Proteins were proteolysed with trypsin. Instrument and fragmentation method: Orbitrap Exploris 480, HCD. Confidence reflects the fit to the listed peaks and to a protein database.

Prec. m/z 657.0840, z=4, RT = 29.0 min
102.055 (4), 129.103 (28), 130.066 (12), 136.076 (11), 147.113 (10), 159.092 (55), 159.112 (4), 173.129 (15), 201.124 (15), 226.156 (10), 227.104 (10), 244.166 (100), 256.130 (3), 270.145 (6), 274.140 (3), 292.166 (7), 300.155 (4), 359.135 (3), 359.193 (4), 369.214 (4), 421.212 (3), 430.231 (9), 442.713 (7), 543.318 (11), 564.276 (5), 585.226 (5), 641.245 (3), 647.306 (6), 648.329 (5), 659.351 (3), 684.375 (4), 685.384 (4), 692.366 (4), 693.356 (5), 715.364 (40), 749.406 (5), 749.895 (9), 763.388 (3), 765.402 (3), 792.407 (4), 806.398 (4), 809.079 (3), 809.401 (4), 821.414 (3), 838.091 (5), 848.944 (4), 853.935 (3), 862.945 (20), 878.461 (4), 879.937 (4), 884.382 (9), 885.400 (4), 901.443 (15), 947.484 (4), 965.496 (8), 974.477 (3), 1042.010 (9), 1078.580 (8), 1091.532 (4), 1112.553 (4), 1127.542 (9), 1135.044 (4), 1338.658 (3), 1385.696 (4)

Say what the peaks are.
{"147.113": "y1 +K", "244.166": "y2 +P", "359.193": "y3 +D", "430.231": "y4 +A", "543.318": "y5 +L", "715.364": "y7 +GD", "901.443": "y8 +W", "1127.542": "y10 +PE", "564.276": "y10++", "974.477": "y17++", "809.079": "y21+++", "838.091": "y22+++ +S", "201.124": "b2 +IS", "965.496": "b9", "1078.580": "b10 +I", "749.895": "b13++ +KYE", "862.945": "b15++ +PE", "1042.010": "b18++ +WGD", "129.103": "y1-H2O", "226.156": "y2-H2O", "442.713": "y8-NH3++", "270.145": "b3-H2O", "369.214": "b4-H2O", "947.484": "b9-H2O", "853.935": "b15-H2O++", "173.129": "a2", "227.104": "internal EP", "256.130": "internal SSV-H2O", "274.140": "internal SSV", "292.166": "internal YK", "300.155": "internal DLA", "359.135": "internal WGD", "421.212": "internal KYE", "102.055": "imm(E)", "136.076": "imm(Y)", "159.092": "imm(W)"}

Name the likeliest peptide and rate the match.
ISSVYKADTIKYEPEWGDLADPK [confident, 99%]

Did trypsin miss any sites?
2, after K6 and K11.